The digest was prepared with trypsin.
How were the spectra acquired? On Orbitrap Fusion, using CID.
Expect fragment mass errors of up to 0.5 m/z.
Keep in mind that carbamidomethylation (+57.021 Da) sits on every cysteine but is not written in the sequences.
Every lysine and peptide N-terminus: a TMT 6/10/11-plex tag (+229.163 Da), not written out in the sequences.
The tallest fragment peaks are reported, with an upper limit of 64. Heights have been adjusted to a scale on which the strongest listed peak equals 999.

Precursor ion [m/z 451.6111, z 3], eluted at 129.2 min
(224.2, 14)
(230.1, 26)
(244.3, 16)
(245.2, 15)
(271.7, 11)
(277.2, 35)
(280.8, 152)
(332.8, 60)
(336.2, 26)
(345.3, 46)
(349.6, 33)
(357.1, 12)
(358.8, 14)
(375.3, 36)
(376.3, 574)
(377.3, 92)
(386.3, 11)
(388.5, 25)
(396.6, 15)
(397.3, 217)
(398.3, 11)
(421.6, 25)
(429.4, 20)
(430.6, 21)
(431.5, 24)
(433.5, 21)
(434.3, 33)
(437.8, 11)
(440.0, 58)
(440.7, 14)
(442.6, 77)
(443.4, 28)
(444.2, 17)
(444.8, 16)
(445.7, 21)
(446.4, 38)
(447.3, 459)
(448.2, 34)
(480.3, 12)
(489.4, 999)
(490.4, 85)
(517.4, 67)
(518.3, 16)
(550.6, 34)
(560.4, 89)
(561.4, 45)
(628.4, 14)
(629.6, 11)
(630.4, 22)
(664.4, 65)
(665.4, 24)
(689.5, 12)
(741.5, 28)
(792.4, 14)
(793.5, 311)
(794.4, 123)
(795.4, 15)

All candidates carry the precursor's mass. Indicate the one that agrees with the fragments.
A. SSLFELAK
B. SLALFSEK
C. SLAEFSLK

Which one? A, SSLFELAK.

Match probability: 0.99
Peaks accounted for: 489.4 -> a3 or b7^2 | 376.3 -> y1 | 447.3 -> y2 | 793.5 -> b5 | 397.3 -> b5^2 | 280.8 -> y3^2 | 794.4 -> b5 13C | 377.3 -> y1 13C | 560.4 -> y3 | 517.4 -> b3 | 664.4 -> b4 | 332.8 -> b4^2 | 345.3 -> y4^2 | 448.2 -> y2 13C | 665.4 -> b4 13C | 518.3 -> b3 13C